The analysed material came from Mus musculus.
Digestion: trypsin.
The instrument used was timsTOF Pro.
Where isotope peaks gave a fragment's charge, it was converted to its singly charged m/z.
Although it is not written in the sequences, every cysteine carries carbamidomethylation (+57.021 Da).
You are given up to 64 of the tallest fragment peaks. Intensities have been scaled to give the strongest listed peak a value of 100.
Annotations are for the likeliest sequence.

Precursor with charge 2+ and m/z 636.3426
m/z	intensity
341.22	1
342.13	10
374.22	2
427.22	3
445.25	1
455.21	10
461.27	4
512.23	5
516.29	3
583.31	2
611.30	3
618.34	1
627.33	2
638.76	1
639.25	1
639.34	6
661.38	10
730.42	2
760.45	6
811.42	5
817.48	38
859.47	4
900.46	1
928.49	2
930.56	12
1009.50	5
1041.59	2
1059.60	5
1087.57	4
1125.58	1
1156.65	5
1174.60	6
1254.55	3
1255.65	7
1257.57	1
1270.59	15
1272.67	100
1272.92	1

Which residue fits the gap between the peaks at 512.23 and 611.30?
The interval measures 99.07 and matches valine (V), residue mass 99.07.

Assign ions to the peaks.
{"817.48": "y7", "930.56": "y8", "661.38": "y5", "455.21": "b4", "342.13": "b3", "760.45": "y6", "1059.60": "y9", "811.42": "b7", "512.23": "b5", "1156.65": "y10", "461.27": "y4", "427.22": "a4", "611.30": "b6", "1041.59": "y9-H2O", "627.33": "p-H2O²⁺", "583.31": "a6", "1125.58": "b10"}

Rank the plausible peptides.
#1 DPELGVK[Lactyl]SVQK: 90%

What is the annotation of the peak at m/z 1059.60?
m/z 1059.60 is identified as y9, representing the last 9 residues (ELGVKSVQK), charge 1+.

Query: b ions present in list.
b3, b4, b5, b6, b7 and b10.

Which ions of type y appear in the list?
y4, y5, y6, y7, y8, y9 and y10.